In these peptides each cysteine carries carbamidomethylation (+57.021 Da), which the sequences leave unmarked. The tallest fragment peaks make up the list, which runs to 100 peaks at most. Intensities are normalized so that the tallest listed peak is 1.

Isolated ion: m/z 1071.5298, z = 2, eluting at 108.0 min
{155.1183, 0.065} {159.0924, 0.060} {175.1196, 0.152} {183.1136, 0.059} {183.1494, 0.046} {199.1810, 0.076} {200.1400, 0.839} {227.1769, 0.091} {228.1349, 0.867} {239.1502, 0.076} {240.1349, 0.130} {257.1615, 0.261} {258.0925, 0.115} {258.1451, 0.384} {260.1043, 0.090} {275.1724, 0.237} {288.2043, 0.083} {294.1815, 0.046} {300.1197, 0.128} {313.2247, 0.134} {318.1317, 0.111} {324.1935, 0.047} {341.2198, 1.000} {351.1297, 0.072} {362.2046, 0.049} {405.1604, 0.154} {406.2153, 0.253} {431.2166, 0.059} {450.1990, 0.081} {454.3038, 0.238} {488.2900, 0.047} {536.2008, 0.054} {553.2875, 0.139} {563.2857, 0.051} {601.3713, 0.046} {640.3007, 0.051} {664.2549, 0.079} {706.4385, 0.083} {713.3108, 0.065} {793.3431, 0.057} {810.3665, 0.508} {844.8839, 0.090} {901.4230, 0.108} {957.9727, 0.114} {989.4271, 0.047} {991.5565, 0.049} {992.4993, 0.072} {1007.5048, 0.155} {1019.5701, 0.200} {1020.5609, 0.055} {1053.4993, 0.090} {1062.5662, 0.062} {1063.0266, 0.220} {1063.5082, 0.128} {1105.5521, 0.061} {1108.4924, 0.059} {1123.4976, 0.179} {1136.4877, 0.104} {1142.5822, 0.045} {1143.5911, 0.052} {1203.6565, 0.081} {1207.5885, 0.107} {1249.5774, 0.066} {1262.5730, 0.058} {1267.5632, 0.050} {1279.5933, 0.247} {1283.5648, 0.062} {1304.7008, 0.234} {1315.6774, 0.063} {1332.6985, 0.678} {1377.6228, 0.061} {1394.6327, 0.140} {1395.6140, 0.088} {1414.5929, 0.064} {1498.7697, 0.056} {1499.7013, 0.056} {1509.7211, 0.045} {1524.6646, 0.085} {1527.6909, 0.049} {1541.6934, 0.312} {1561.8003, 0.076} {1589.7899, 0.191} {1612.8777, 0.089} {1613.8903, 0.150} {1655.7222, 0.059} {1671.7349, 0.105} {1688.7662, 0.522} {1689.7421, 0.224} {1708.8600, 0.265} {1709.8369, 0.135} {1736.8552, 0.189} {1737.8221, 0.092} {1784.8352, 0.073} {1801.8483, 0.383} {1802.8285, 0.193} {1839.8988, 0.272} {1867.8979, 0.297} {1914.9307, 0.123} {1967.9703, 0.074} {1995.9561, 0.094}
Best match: NLLLFFDRPSEPCFMQK
Confidence in the match: 0.99
Modifications: only the fixed ones
Elemental formula: C98H148N24O26S2
Precursor error: +0.6 ppm
Intensity explained: 72%
Matched peaks:
mz,ion
275.1724,y2
406.2153,y3
553.2875,y4
713.3108,y5
810.3665,y6
1123.4976,y9
1279.5933,y10
640.3007,y10++
1394.6327,y11
1541.6934,y12
1688.7662,y13
844.8839,y13++
1801.8483,y14
901.4230,y14++
1914.9307,y15
957.9727,y15++
228.1349,b2
341.2198,b3
454.3038,b4
601.3713,b5
1019.5701,b8
1203.6565,b10
1332.6985,b11
1589.7899,b13
1736.8552,b14
1867.8979,b15
1995.9561,b16
257.1615,y2-H2O
258.1451,y2-NH3
793.3431,y6-NH3
1262.5730,y10-NH3
1524.6646,y12-NH3
1671.7349,y13-NH3
1784.8352,y14-NH3
324.1935,b3-NH3
1315.6774,b11-NH3
200.1400,a2
313.2247,a3
1304.7008,a11
1708.8600,a14
1839.8988,a15
1967.9703,a16
1063.0266,precursor-NH3++
199.1810,internal LL-CO
227.1769,internal LL
258.0925,internal PC
405.1604,internal PCF
536.2008,internal PCFM

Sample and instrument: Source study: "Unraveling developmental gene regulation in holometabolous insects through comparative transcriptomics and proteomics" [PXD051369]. The specimen is from Bombyx mori. The protease here was trypsin. Instrument = Orbitrap Exploris 480; fragmentation = HCD.